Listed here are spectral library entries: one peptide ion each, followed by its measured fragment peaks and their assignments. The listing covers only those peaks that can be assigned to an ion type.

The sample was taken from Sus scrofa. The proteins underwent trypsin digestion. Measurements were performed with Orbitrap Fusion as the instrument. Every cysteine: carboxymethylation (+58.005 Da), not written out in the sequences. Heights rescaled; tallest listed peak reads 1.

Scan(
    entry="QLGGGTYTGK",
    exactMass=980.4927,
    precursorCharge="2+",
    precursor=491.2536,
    x=np.array([101.072, 115.051, 129.104, 130.088, 136.077, 141.067, 147.114, 159.078, 186.126, 187.110, 204.137, 214.157, 224.142, 225.126, 237.127, 242.153, 265.121, 273.123, 276.148, 282.148, 287.174, 304.659, 305.186, 333.171, 339.170, 361.681, 450.241, 468.251, 482.254, 496.257, 569.300, 608.311, 626.321, 659.321, 683.344, 722.354, 740.365, 817.396, 853.451]),
    I=np.array([0.06, 0.08, 0.34, 0.15, 0.14, 0.10, 0.28, 0.06, 0.12, 0.05, 0.50, 0.49, 0.19, 0.34, 0.05, 0.06, 0.06, 0.07, 0.06, 0.08, 0.05, 0.09, 0.52, 0.20, 0.06, 0.08, 0.07, 0.32, 0.39, 0.11, 0.14, 0.07, 0.29, 0.08, 0.19, 0.14, 1.00, 0.05, 0.09]),
    ann=["a1", "internal GG", "y1-H2O", "y1-NH3", "immonium Y", "internal GT-H2O", "y1", "internal GT", "y2-H2O", "y2-NH3", "y2", "a2", "b2-H2O", "b2-NH3", "internal TY-CO", "b2", "internal TY", "internal GGGT", "y5-H2O^2", "b3-NH3", "y3-H2O", "y6-H2O^2", "y3", "y7-H2O^2", "b4-NH3", "y8-H2O^2", "y4-H2O", "y4", "precursor-H2O^2", "b6-H2O", "y5", "y6-H2O", "y6", "b7-H2O", "y7", "y8-H2O", "y8", "b9-H2O", "y9"]
)
Estimated probability: 99%

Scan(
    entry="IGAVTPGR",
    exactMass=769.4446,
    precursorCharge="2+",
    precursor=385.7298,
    x=np.array([86.098, 101.072, 112.088, 129.067, 143.120, 155.083, 158.094, 171.115, 173.130, 175.121, 183.115, 201.126, 215.116, 228.137, 232.143, 242.153, 272.165, 312.170, 329.196, 412.233, 413.220, 430.245, 511.304, 529.315, 600.352, 639.364, 640.355, 657.374]),
    I=np.array([0.80, 0.02, 0.03, 0.02, 0.33, 0.04, 0.03, 0.50, 0.02, 0.18, 0.03, 0.04, 0.02, 0.05, 0.02, 0.17, 0.02, 0.34, 0.33, 0.03, 0.05, 0.33, 0.03, 0.20, 0.26, 0.04, 0.03, 1.00]),
    ann=["immonium L/I", "internal GA-CO", "immonium R-NH3", "internal GA", "a2", "internal PG", "y1-NH3", "b2", "internal VT-CO", "y1", "internal VT-H2O", "internal VT", "y2-NH3", "internal GAV", "y2", "b3", "internal AVT", "y3-NH3", "y3", "y4-H2O", "y4-NH3", "y4", "y5-H2O", "y5", "y6", "y7-H2O", "y7-NH3", "y7"]
)
Estimated probability: 99%

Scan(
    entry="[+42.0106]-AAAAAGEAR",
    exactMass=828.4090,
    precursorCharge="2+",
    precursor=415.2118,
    x=np.array([102.056, 112.088, 114.056, 157.099, 158.094, 175.121, 185.094, 214.121, 228.137, 229.133, 246.159, 256.132, 258.110, 327.170, 375.201, 432.225, 486.232, 503.263, 574.300, 645.338, 716.377]),
    I=np.array([0.05, 0.06, 0.08, 0.07, 0.15, 0.46, 1.00, 0.07, 0.12, 0.13, 0.46, 0.66, 0.07, 0.16, 0.05, 0.46, 0.05, 0.76, 0.76, 0.30, 0.07]),
    ann=["immonium E", "immonium R-NH3", "b1", "a2", "y1-NH3", "y1", "b2", "internal AAA", "a3", "y2-NH3", "y2", "b3", "internal AGE", "b4", "y3", "y4", "y5-NH3", "y5", "y6", "y7", "y8"]
)
Estimated probability: 99%

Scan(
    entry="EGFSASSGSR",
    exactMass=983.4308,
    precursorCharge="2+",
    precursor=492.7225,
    x=np.array([102.056, 120.082, 158.094, 159.078, 169.063, 175.121, 177.104, 187.074, 205.100, 207.115, 217.100, 235.111, 245.128, 246.111, 262.155, 302.150, 316.133, 317.155, 319.177, 334.146, 389.184, 403.166, 406.210, 475.230, 476.219, 546.271, 564.280, 633.302, 651.313, 798.382, 855.404]),
    I=np.array([0.06, 0.99, 0.04, 0.10, 0.15, 0.11, 0.05, 0.19, 0.02, 0.17, 0.17, 0.08, 0.04, 0.02, 0.03, 0.04, 0.10, 0.04, 0.14, 0.02, 0.05, 0.13, 0.31, 0.07, 0.05, 0.05, 0.72, 0.12, 1.00, 0.12, 0.07]),
    ann=["a1", "immonium F", "y1-NH3", "a2", "b2-H2O", "y1", "internal GF-CO", "b2", "internal GF", "internal FS-CO", "internal FS-H2O", "internal FS", "y2-NH3", "internal SAS", "y2", "y3-NH3", "b3-H2O", "y7-H2O^2", "y3", "b3", "y4-NH3", "b4-H2O", "y4", "y5-H2O", "y5-NH3", "y6-H2O", "y6", "y7-H2O", "y7", "y8", "y9"]
)
Estimated probability: 99%

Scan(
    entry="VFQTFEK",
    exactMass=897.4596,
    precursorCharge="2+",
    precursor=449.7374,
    x=np.array([101.071, 120.081, 129.102, 130.086, 147.113, 219.149, 247.145, 258.145, 391.689, 423.223, 524.270, 634.318, 635.305, 652.329, 799.393]),
    I=np.array([0.09, 1.00, 0.37, 0.10, 0.21, 0.94, 0.12, 0.14, 0.11, 0.21, 0.40, 0.27, 0.46, 0.49, 0.46]),
    ann=["immonium Q", "immonium F", "y1-H2O", "y1-NH3", "y1", "a2", "b2", "y2-H2O", "y6-NH3^2", "y3", "y4", "y5-H2O", "y5-NH3", "y5", "y6"]
)
Estimated probability: 99%